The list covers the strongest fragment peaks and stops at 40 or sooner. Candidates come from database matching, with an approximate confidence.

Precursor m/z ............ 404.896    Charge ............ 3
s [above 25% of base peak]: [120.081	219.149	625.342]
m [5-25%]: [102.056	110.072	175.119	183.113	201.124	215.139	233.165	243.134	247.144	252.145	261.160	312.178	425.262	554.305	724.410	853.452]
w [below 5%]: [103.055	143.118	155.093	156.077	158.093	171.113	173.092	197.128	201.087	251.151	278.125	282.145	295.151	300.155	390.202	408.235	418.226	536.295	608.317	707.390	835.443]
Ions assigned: y1 +R at 175.119; y2 +H at 312.178; y3 +L at 425.262; y4 +E at 554.305; y5 +A at 625.342; y6 +V at 724.410; y7 +E at 853.452; b2 +VF at 247.144; y1-NH3 at 158.093; y2-NH3 at 295.151; y3-NH3 at 408.235; y4-H2O at 536.295; y5-NH3 at 608.317; y6-NH3 at 707.390; y7-H2O at 835.443; y7-H2O++ at 418.226; a2 at 219.149; int VA-CO at 143.118; int VA at 171.113; int AE-CO at 173.092; int AE at 201.087; int LE-CO at 215.139; int FL-CO at 233.165; int LE at 243.134; int LH at 251.151; int FL at 261.160; int EVA-H2O at 282.145; int EVA at 300.155; int FLE at 390.202; E immonium at 102.056; H immonium at 110.072; F immonium at 120.081
Match: VFLEVAELHR
Certainty: 99%
Modifications: none
Calculated mass: 1211.6663 Da
Matched intensity: 93%
Bonds covered: 8 of 9
Species: Homo sapiens

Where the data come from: The sample is from Homo sapiens. Primary human endothelial cells (HUVEC) were stimulated with interleukin 1-beta to study the inflammatory response. Secreted proteins in the supernatant were profiled by label-free proteomics. Digested with trypsin. Fragmentation was carried out by HCD.